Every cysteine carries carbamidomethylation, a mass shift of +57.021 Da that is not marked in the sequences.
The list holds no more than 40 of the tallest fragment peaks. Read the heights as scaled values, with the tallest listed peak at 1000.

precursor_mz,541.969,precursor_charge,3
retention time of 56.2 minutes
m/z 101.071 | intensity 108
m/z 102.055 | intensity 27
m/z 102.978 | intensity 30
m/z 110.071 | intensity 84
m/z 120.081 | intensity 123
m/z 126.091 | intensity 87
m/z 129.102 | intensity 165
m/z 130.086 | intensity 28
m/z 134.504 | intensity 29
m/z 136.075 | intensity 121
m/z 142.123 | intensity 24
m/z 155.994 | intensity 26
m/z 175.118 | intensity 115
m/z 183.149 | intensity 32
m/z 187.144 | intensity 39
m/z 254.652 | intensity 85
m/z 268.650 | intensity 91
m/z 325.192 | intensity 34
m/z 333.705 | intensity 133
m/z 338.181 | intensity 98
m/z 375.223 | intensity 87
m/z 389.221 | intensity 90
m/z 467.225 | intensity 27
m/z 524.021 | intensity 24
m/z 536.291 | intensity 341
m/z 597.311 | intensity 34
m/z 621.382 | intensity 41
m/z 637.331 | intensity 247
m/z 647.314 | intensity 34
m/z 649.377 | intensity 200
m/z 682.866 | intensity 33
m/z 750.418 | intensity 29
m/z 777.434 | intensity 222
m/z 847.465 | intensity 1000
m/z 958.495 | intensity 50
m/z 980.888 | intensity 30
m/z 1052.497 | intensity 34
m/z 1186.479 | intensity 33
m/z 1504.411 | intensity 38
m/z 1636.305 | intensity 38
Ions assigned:
101.07  Q immonium
102.06  a1
110.07  H immonium
126.09  K(ac)-NH3 immonium
136.08  Y immonium
175.12  y1
268.65  b4 2+
325.19  b5 2+
338.18  y2
389.22  b6 2+
467.23  y3
536.29  b4
621.38  a5
637.33  y4
649.38  b5
750.42  y5
777.43  b6
847.47  y6
958.50  y7-NH3
Proposed sequence: ERLHLQPIK(+42.01)EYR - almost certain, 99%
Mods: acetylation on K9
Order taken from the database: E1-H4

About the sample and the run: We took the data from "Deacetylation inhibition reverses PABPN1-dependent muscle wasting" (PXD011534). In terms of species, the sample is from Mus musculus. Conditions of this sample: genotype: PABPN1 knockdown (shRNA); extract: acetyl-lysine peptide enrichment. Protein digestion was performed with trypsin. The mass spectrometer used for acquisition was Q Exactive.